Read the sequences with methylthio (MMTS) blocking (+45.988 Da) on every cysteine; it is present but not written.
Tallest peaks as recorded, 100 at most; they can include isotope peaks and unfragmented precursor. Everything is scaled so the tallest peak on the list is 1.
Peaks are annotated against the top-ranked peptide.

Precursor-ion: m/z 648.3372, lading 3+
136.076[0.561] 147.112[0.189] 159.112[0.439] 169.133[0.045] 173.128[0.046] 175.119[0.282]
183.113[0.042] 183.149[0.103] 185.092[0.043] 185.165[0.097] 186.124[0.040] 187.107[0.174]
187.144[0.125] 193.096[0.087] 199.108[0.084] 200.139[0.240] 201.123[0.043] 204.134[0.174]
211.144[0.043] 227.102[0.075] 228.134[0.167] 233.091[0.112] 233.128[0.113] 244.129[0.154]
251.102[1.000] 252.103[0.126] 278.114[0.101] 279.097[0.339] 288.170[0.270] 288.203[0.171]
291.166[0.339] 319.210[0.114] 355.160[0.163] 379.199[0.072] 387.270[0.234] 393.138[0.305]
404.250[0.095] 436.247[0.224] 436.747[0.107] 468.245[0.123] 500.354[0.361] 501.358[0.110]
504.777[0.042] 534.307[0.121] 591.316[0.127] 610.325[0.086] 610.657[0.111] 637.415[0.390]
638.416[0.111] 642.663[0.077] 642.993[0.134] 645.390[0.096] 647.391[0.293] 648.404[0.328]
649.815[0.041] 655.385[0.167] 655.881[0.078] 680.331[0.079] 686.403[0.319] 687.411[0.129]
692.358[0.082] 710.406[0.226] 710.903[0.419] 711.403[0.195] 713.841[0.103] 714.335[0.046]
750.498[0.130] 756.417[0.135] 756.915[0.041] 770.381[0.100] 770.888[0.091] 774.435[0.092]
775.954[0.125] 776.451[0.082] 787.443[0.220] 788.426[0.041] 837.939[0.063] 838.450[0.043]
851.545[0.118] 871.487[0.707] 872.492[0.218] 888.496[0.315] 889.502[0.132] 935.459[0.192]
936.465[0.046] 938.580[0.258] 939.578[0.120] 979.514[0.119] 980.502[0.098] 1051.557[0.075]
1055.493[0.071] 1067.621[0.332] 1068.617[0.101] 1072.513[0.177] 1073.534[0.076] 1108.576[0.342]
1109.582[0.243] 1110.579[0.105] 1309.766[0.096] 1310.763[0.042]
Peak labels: 136.076: imm Y; 147.112: y1; 186.124: y2-H2O; 187.107: y2-NH3; 204.134: y2; 291.166: y3; 355.160: int(PEQ); 404.250: y4; 436.247: y8++; 436.747: y8++ 13C; 468.245: int(PEQL); 504.777: y9++; 591.316: y15+++; 610.325: y16+++; 610.657: y16+++ 13C; 642.663: precursor-NH3+++; 642.993: precursor-NH3+++ 13C; 645.390: y6; 692.358: y12++; 713.841: b12++; 756.417: y13++; 756.915: y13++ 13C; 770.381: b13++; 770.888: b13++ 13C; 774.435: y7; 837.939: y14++; 871.487: y8; 872.492: y8 13C; 935.459: b8; 936.465: b8 13C; 1055.493: b9-NH3; 1072.513: b9
Top hit: NGPYKDLFHPEQLISGK (very strong, 99%)
Modified residues: none; Elemental formula: C89H135N23O26; Mass error: -2.6 ppm; Explained intensity: 30%; Bonds covered: 14 of 16; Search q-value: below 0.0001; From protein: Tubulin alpha-1 chain (TUB1, P09733); Location: 81-97; Protein's organism: Saccharomyces cerevisiae; Observed mass: 1941.990 Da

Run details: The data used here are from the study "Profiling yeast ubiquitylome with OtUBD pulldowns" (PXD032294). Origin (species): Saccharomyces cerevisiae. Sample details: material: whole cell lysate, affinity pulldown eluate; medium: YPD; time: mid-exponential phase. Protease for the digest: trypsin. The instrument used was Q Exactive.